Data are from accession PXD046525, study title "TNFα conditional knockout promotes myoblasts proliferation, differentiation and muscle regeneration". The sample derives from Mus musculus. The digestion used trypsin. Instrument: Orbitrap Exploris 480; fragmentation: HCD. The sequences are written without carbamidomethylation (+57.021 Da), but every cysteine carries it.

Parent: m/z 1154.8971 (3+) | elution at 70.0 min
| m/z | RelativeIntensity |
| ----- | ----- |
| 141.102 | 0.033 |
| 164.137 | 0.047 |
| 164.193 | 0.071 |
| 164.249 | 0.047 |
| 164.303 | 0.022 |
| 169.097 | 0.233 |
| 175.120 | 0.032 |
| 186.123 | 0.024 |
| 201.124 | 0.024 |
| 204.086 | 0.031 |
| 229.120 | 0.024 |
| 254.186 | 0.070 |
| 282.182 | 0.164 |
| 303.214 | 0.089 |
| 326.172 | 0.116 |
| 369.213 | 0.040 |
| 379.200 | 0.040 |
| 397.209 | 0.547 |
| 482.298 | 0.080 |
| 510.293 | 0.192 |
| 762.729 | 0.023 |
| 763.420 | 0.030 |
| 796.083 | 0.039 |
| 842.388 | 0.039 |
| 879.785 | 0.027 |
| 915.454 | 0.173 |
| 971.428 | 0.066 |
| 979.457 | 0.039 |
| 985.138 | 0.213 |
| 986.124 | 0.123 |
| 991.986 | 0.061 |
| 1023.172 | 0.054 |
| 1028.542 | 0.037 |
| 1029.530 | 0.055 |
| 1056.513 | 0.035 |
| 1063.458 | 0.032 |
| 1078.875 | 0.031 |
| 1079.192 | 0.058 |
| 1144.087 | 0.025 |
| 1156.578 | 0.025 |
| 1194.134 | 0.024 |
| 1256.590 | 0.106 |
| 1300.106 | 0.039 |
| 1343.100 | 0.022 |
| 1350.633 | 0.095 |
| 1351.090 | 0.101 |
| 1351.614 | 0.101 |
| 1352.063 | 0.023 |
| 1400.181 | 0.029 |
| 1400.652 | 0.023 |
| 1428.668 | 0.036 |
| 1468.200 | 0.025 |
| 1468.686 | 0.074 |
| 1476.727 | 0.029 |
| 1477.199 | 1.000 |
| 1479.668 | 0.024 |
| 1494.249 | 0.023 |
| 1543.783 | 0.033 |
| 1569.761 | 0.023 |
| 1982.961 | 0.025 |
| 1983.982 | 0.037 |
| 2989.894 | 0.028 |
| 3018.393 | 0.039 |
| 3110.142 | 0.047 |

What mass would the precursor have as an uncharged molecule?
3461.669 Da = 3 × (m/z − 1.00728).

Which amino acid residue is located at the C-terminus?
Arginine [R].

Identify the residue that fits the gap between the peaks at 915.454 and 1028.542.
Observed 113.088, residue mass 113.084, matched to leucine or isoleucine (L/I).

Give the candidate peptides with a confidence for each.
DLPAIPGVTSPTSDEPPMQASQSQLPSSPEDKR (secure, 99%)

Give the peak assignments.
internal-PA-28 at 141.10, internal-PA at 169.10, y1 at 175.12, a2 at 201.12, b2 at 229.12, internal-LPA at 282.18, y2 at 303.21, b3 at 326.17, a4 at 369.21, b4-18 at 379.20, b4 at 397.21, a5 at 482.30, b5 at 510.29, y8 at 915.45, y18^2+ at 991.99, y9 at 1028.54, y19^2+ at 1056.51, y23^2+ at 1256.59, y24^2+ at 1300.11, y25^2+ at 1350.63, y27^2+ at 1428.67, y28-18^2+ at 1468.20, y28-17^2+ at 1468.69, y28^2+ at 1477.20, y18 at 1982.96